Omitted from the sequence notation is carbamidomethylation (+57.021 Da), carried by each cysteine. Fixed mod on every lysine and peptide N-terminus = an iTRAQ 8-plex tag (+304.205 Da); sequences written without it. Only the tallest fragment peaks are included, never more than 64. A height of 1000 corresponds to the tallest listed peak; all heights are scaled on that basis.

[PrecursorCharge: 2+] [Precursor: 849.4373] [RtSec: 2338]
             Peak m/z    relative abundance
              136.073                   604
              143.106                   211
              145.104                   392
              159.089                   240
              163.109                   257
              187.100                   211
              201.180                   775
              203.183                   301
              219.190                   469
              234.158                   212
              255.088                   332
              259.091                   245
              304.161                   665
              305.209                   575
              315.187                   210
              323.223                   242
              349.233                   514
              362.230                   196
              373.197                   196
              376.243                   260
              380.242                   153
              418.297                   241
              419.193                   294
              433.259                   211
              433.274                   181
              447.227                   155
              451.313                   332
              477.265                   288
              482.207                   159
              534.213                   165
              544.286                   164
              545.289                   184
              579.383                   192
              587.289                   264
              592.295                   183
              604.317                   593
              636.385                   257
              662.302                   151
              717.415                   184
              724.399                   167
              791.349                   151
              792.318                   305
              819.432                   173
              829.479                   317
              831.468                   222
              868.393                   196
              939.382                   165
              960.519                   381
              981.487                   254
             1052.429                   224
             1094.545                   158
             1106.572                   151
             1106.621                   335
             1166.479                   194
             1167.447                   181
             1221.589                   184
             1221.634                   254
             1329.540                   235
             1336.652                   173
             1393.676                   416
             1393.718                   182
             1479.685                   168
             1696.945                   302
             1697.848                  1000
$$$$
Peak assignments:
604.317: y(6)
1106.621: y(10)
477.265: b(2)
587.289: y(6)-NH3
1221.634: y(11)
981.487: b(6)
362.230: b(1)
868.393: b(5)
545.289: y(10)-NH3²⁺
717.415: y(7)
592.295: b(3)
1336.652: y(12)
Best candidate: GN[+0.9840]DFELIPFGAGR
Est. probability: 99%
Lower-ranked matches: none found
Theoretical neutral mass: 1696.8727 Da
Mass error: -7.5 ppm
Bonds covered: 6 of 12
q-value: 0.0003
Observed mass: 1696.860 Da
Residues the ladder does not order: F4-E5, P8-R13

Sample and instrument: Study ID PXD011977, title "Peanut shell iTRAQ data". The sample was taken from Arachis hypogaea. Sample conditions: run type: fraction series; material: shell; extract: high-pH reversed-phase peptide fraction; itraq channels: mixed treatment conditions. The protein sample was treated with trypsin for digestion. The instrument was TripleTOF 5600.